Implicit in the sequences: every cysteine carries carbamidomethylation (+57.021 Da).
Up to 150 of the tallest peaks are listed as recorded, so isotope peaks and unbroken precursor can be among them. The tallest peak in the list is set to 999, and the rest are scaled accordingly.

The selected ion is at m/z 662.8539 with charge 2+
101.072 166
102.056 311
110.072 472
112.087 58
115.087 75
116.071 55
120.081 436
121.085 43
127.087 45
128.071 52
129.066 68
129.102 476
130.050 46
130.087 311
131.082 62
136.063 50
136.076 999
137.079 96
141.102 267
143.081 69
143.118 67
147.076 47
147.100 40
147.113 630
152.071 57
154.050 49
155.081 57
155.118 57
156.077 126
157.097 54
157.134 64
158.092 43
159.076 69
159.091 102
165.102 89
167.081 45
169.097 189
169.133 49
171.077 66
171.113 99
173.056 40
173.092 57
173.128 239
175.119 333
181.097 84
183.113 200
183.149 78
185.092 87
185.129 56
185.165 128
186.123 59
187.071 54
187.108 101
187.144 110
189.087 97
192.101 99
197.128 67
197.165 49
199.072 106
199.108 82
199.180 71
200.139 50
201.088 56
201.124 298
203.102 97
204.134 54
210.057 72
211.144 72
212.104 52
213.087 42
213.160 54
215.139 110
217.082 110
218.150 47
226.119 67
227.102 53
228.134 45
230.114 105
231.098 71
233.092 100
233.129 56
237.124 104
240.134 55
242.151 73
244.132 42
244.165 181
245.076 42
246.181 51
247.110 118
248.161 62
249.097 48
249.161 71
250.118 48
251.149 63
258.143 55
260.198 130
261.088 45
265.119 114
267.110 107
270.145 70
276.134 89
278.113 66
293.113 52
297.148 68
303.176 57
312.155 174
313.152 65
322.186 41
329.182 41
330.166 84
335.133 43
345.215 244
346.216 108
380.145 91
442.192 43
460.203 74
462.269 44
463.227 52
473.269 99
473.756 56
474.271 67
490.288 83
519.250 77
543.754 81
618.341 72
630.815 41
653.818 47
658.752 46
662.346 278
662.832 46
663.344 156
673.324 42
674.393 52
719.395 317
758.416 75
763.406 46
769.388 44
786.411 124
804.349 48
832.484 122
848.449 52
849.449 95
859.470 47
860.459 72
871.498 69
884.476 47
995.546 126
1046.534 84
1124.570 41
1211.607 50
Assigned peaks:
imm(Q): 101.072
imm(E): 102.056
y1-H2O: 129.102
y1-NH3: 130.087
imm(Y): 136.076
imm(Y) iso1: 137.079
y1: 147.113
a2: 173.128
b2-H2O: 183.113
b2: 201.124
y2: 260.198
b3-H2O: 312.155
b3: 330.166
internal-SEY: 380.145
internal-TQTE: 460.203
y4-NH3: 473.269
y4: 490.288
y5: 618.341
y6: 719.395
y7: 832.484
y8: 995.546
y10: 1211.607
Assignment: LSEYITQTEIK (firm)
PTMs: none
Molecular formula: C59H97N13O21
Monoisotopic mass: 1323.6922 Da
Error: +0.8 ppm
Taxon: Caenorhabditis elegans
Neutral mass: 1323.693 Da
Order not shown by the fragments: T8-E9

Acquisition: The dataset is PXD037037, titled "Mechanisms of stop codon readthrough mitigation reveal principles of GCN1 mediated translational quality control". The study's record names Caenorhabditis elegans and Homo sapiens. Peptides were produced with trypsin as the protease. Which instrument and fragmentation? Q Exactive HF and HCD.